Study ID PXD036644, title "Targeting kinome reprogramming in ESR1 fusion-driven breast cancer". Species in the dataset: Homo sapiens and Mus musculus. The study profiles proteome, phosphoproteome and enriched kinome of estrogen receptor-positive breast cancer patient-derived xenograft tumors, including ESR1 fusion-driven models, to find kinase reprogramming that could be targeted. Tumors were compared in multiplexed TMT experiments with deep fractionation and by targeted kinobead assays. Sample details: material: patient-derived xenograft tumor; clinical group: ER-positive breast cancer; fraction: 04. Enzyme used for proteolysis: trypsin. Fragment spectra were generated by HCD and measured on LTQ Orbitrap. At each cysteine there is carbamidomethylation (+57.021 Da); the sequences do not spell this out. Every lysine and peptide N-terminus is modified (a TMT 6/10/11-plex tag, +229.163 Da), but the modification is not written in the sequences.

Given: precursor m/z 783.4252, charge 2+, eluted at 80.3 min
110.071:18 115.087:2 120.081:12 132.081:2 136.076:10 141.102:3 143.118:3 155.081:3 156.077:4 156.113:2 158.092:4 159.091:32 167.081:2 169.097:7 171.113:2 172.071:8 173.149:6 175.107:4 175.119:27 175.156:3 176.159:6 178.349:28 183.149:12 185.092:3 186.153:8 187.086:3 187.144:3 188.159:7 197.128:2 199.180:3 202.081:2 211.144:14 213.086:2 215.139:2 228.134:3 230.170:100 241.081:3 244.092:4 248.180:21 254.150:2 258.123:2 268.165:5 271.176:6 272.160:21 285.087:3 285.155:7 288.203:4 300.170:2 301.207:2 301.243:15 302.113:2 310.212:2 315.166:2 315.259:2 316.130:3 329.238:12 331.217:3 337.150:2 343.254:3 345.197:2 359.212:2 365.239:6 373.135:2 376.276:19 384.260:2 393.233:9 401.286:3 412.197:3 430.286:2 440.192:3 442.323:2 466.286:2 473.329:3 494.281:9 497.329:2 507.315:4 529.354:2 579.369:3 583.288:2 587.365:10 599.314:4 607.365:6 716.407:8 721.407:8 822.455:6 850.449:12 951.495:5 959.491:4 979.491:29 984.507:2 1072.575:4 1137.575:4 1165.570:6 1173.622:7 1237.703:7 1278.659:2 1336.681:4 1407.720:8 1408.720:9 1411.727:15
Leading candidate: YTLNEEWLLR - 0.99
Modifications: only the fixed ones
Error: -6.0 ppm
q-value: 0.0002
Organism: Mus musculus
Observed mass: 1564.836 Da
Order not shown by the fragments: none
Fragment assignments: {"imm Y": 136.08, "y1-NH3+": 158.09, "imm W": 159.09, "y1+": 175.12, "cleaved tag": 230.17, "y2-NH3+": 271.18, "y2+": 288.20, "a1+": 365.24, "internal NEE": 373.14, "y3-NH3+": 384.26, "b1+": 393.23, "y3+": 401.29, "a2+": 466.29, "b2+": 494.28, "a3+": 579.37, "y4+": 587.37, "b3+": 607.37, "y5+": 716.41, "b4+": 721.41, "a5+": 822.46, "b5+": 850.45, "a6+": 951.50, "y7+": 959.49, "b6+": 979.49, "y8+": 1072.58, "a7+": 1137.58, "b7+": 1165.57, "y9+": 1173.62, "b8+": 1278.66}